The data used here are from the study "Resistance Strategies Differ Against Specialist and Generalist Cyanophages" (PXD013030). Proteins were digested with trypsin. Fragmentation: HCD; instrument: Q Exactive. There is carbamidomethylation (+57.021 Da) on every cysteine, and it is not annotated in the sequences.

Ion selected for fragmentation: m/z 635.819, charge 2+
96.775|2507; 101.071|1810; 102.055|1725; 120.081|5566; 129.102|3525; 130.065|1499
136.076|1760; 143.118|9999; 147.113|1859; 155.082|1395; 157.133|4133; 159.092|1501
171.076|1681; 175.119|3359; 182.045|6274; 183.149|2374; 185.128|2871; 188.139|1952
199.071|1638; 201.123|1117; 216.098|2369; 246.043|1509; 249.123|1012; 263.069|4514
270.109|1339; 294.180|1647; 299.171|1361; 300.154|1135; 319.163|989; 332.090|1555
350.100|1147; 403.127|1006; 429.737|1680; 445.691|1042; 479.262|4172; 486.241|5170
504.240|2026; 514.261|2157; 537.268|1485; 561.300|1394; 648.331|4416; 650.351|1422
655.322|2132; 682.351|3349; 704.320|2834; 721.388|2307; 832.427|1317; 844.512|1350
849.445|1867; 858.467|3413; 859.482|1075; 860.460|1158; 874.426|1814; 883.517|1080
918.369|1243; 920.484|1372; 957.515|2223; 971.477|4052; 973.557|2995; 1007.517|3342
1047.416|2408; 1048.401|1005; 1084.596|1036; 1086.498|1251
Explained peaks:
m/z 175.12: y1 +R
m/z 704.32: y6
m/z 874.43: y8 +GL
m/z 971.48: y9 +P
m/z 486.24: y9^2
m/z 1086.50: y10 +D
m/z 185.13: b2 +AI
m/z 300.15: b3 +D
m/z 157.13: a2
Putative peptide: AIDPGLADDLDR (0.90)
Modified residues: none
Chemical formula: C53H87N15O21
Matched intensity: 18%
Observed mass: 1269.623 Da
Probably co-isolated: DM(+15.99)SAQALNEFK [z=2] - y1 147.11, b2 263.07, y2 294.18, b3 350.10, y4 537.27, y5 650.35, y6 721.39, y7 849.45, y8 920.48, y9 1007.52